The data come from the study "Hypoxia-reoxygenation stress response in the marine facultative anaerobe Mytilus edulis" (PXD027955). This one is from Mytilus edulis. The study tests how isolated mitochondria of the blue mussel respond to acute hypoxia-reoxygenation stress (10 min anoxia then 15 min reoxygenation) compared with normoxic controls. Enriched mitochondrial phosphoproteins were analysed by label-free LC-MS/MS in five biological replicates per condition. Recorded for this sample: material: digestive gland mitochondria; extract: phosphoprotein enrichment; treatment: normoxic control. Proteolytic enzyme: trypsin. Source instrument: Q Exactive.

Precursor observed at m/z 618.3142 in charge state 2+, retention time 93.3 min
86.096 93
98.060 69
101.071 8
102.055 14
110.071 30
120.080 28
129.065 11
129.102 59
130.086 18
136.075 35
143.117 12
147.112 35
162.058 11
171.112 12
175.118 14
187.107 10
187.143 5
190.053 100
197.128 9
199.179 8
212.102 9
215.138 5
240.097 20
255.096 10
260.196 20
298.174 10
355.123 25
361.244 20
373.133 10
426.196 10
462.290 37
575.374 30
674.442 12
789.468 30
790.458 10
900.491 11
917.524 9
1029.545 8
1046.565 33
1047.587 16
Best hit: (ac)-M(ox)EQDVLTTLK
Match confidence: 99%
Modifications: acetylation on the N-terminus and oxidation on M1 | Precursor mass error: +1.9 ppm | Backbone bonds with an ion: 9 of 9 | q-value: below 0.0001 | Measured neutral mass: 1234.614 Da
Matched peaks: {"b1": 190.053, "imm L/I": 86.096, "y1-H2O": 129.102, "y4": 462.290, "y1": 147.112, "y9": 1046.565, "y7": 789.468, "y5": 575.374, "EQD-H2O internal": 355.123, "y3": 361.244, "y2": 260.196, "y1-NH3": 130.086, "imm E": 102.055, "y6": 674.442, "a1": 162.058, "b2-CH4SO": 255.096, "EQD internal": 373.133, "y8": 917.524, "LT-H2O internal": 197.128, "y9-NH3": 1029.545, "imm Q": 101.071, "LT internal": 215.138, "LT-CO internal": 187.143}